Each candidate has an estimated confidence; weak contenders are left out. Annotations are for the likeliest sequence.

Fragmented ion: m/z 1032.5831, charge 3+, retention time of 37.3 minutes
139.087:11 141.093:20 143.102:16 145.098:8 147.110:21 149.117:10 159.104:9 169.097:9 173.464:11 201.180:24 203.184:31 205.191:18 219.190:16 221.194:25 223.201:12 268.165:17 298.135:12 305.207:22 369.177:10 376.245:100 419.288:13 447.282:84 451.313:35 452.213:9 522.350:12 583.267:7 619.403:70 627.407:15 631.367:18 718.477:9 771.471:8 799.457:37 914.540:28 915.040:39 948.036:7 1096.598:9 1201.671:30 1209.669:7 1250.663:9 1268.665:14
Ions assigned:
y1	451.313
y2	522.350
y3	619.403
y4	718.477
y9	1201.671
y12^2	914.540
b1	376.245
b2	447.282
b4	631.367
b6	799.457
b9	1096.598
b11	1268.665
b14^2	948.036
b11-H2O	1250.663
a2	419.288
int(AP)	169.097
int(VPA)	268.165
int(PAE)	298.135
int(APAE)	369.177
int(PGEAEV)	583.267
int(PPK[iTRAQ8plex])	627.407
y12^2 13C	915.040
Proposed peptide: [iTRAQ8plex]-AAPSPAPAEATPPK[iTRAQ8plex]PGEAEVPAK[iTRAQ8plex] [99%]
PTMs: an iTRAQ 8-plex tag on the N-terminus, an iTRAQ 8-plex tag on K14 and an iTRAQ 8-plex tag on K23 | Formula: C118[13C]21H227N34[15N]3O41 | Monoisotopic mass: 3094.7431 Da | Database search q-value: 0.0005 | From protein: BAG family molecular chaperone regulator 3 (BAG3, A0A0B8RTW8) | Observed mass: 3094.727 Da | Order taken from the database: P3-S4, P5-A6, P7-E9, A10-T11, P12-K14, P15-E19

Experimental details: Source organism: Sus scrofa domesticus. Recorded for this sample: run type: fraction series; strain: Duroc x Landrace x Large White crossbred; material: longissimus dorsi skeletal muscle; multiplexed diets: control (1.31% lysine), lysine deficiency (0.83% lysine), lysine rescue, pooled reference; fraction: 10. Digestion of the proteins employed trypsin. These are HCD spectra acquired on Orbitrap Fusion.